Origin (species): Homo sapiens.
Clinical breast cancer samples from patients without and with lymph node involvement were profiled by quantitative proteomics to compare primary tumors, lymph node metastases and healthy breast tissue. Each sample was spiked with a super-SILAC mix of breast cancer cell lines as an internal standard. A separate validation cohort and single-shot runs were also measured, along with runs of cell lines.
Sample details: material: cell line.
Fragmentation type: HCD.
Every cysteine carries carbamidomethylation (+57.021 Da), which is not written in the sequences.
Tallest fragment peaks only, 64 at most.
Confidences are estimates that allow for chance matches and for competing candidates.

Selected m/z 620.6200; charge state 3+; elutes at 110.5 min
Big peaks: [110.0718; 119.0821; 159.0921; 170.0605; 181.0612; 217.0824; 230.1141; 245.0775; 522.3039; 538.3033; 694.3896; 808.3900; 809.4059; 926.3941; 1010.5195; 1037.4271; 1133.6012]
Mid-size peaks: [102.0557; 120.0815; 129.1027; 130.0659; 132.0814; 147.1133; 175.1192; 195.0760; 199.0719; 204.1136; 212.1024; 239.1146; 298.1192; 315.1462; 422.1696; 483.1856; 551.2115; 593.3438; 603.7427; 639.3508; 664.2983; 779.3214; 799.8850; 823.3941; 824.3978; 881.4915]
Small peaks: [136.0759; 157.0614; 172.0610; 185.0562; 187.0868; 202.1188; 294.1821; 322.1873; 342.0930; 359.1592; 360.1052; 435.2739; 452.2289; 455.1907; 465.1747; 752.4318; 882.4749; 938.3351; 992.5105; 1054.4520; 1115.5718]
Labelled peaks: [(102.0557, "E immonium"), (110.0718, "H immonium"), (120.0815, "F immonium"), (175.1192, "y1"), (217.0824, "a2"), (245.0775, "b2"), (322.1873, "y2"), (342.0930, "b3-H2O"), (360.1052, "b3"), (435.2739, "y3"), (483.1856, "internal-DETH"), (522.3039, "y4"), (593.3438, "y5"), (694.3896, "y6"), (799.8850, "y14-NH3^2"), (808.3900, "y14^2"), (809.4059, "y7"), (1115.5718, "y10-H2O"), (1133.6012, "y10")]
First choice: DEDETHPNIDTASLFR (99%)
Modifications: none
Elemental formula: C78H118N22O31
Calculated monoisotopic mass: 1858.8333 Da
Error: +2.6 ppm
Matched intensity: 40%
Protein match: Hsp90 co-chaperone Cdc37 (CDC37, Q16543)
Order not shown by the fragments: D1-E2, E4-H6, P7-I9
Probable second peptide in the scan: WQFDIECDK/2 at m/z 620.77, with y1 147.1133, b2 315.1462, y3 422.1696, y4 551.2115, y5 664.2983, y6 779.3214, y7 926.3941, y8 1054.4520